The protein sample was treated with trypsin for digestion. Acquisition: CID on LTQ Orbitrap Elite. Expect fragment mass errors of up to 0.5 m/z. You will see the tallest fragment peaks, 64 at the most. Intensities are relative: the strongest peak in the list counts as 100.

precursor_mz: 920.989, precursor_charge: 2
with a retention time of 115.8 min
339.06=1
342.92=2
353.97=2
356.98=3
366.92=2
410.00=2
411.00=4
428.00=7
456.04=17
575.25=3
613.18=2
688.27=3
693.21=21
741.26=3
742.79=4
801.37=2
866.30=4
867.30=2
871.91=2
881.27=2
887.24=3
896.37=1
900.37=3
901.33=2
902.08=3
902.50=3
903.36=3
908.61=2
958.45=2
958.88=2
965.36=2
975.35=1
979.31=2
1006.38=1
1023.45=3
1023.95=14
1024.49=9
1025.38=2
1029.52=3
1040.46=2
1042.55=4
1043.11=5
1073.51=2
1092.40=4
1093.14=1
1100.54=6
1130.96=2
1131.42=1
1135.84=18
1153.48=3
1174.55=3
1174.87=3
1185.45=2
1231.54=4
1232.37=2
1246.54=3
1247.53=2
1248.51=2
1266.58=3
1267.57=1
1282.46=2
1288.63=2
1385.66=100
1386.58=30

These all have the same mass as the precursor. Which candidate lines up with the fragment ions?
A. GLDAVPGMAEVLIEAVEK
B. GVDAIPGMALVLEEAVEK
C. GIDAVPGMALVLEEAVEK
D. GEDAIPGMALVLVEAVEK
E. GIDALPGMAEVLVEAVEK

Candidate A: GLDAVPGMAEVLIEAVEK. Ion types: b and y; matched: 17 for A, 12 for B, 13 for C, 2 for D and 4 for E.

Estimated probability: 0.99
Fragment assignments: 456.04 [b(5)] | 575.25 [y(5)] | 688.27 [y(6)] | 693.21 [y(13)²⁺] | 741.26 [b(8)] | 742.79 [y(14)²⁺] | 801.37 [y(7)] | 900.37 [y(8)] | 901.33 [y(8)+i] | 1029.52 [y(9)] | 1100.54 [y(10)] | 1153.48 [b(12)] | 1231.54 [y(11)] | 1232.37 [y(11)+i] | 1266.58 [b(13)] | 1267.57 [b(13)+i] | 1288.63 [y(12)] | 1385.66 [y(13)] | 1386.58 [y(13)+i]